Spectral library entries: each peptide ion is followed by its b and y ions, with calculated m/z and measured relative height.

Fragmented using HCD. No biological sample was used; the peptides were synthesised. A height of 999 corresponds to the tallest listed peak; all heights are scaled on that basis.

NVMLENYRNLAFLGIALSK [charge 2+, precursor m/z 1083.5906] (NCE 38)
147.113 293 y1
214.119 647 b2
234.145 999 y2
345.159 396 b3
347.229 374 y3
418.266 451 y4
458.243 110 b4
531.350 65 y5
567.772 165 b9(2+)
587.286 53 b5
588.372 189 y6
624.314 330 b10(2+)
659.832 269 b11(2+)
701.329 16 b6
701.456 71 y7
733.366 102 b12(2+)
818.419 16 b14(2+)
848.524 61 y8
864.392 39 b7
919.561 14 y9
1020.493 122 b8
1134.536 142 b9
1247.620 125 b10
1318.657 404 b11
1465.726 194 b12
1578.810 80 b13
1635.831 223 b14
1748.915 36 b15
1819.952 34 b16
1822.022 11 y16

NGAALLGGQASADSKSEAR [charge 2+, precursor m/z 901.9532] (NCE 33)
172.072 91 b2
175.119 79 y1
243.109 295 b3
246.156 94 y2
314.146 481 b4
427.230 154 b5
677.358 276 y6
688.842 76 y14(2+)
863.422 70 y8
950.454 171 y9
1021.491 253 y10
1149.549 74 y11
1206.571 313 y12
1263.592 999 y13
1376.676 416 y14
1489.760 130 y15
1560.798 73 y16

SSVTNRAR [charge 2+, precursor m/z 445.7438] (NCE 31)
175.071 242 b2
175.119 999 y1
246.156 189 y2
274.140 84 b3
358.712 227 y6(2+)
402.228 233 y7(2+)
617.348 170 y5
645.331 240 b6
716.369 306 b7

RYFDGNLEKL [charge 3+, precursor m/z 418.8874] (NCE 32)
132.102 693 y1
251.665 86 y4(2+)
260.197 636 y2
320.172 999 b2
389.239 305 y3
467.240 686 b3
468.245 287 y8(2+)
502.324 119 y4
582.267 877 b4
639.289 628 b5
753.331 437 b6